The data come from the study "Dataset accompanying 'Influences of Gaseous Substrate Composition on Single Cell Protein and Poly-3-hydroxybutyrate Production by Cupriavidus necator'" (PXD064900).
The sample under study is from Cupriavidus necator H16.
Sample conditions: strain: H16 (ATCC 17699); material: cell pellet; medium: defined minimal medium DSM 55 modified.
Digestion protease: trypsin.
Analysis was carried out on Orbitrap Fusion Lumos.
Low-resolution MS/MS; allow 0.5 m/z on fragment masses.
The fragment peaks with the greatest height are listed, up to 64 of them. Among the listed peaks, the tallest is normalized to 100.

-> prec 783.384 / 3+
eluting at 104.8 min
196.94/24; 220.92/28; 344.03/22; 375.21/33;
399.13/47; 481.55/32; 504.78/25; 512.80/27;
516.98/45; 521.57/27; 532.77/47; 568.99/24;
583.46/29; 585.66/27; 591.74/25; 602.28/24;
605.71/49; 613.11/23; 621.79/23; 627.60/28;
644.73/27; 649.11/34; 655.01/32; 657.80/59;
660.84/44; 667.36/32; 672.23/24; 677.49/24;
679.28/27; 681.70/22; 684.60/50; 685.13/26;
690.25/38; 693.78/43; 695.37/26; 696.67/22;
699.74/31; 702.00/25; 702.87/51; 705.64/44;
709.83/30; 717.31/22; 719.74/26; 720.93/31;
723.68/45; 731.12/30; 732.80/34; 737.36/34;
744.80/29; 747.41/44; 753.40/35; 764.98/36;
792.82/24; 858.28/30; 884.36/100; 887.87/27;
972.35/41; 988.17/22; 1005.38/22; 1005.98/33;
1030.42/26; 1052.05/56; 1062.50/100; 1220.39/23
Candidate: RLENDGAQPM(ox)GTPPDAFAAFVK
Match confidence: good, 90%
Modified residues: oxidation on M10 | Elemental formula: C103H158N28O33S | Monoisotopic mass: 2347.1267 Da | Intensity explained: 23% | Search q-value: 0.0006 | Species: Cupriavidus necator
Annotated peaks:
- 753.40: y7
- 1062.50: y10
- 1220.39: y12
- 684.60: y13 2+
- 732.80: y14 2+
- 399.13: b3
- 685.13: b6
- 884.36: b8
- 1052.05: b20 2+
- 375.21: y3-H2O